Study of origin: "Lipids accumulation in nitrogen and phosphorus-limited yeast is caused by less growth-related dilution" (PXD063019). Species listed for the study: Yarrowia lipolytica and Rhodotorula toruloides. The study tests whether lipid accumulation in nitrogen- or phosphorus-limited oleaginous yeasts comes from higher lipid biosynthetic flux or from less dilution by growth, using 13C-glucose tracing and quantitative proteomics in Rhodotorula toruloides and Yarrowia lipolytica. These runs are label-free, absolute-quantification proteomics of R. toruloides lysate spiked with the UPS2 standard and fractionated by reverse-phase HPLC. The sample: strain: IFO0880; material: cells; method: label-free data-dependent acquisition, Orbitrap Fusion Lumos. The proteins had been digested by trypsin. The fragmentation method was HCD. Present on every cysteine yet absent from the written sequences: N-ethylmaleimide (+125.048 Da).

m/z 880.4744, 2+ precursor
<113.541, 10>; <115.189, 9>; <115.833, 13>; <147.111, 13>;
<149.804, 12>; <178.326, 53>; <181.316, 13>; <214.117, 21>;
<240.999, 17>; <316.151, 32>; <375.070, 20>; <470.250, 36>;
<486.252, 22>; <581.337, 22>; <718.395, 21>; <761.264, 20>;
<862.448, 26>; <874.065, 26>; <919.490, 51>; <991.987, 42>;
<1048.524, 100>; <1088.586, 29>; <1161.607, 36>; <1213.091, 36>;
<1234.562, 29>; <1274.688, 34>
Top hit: SIDVALLEGGSTQLQTK (very likely)
Mods: none; Calculated monoisotopic mass: 1758.9363 Da; Precursor mass error: -1.2 ppm; Matched intensity: 45%; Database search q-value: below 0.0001; Precursor neutral mass: 1758.934 Da; Cleavage: one end was not made by the enzyme; Order not fixed by the main ion series: S1-D3, V4-A5, G10-T16
Labelled peaks:
147.111 y1
316.151 b3
486.252 b5
581.337 b6-18
862.448 y8
919.490 y9
1048.524 y10
1161.607 y11
1274.688 y12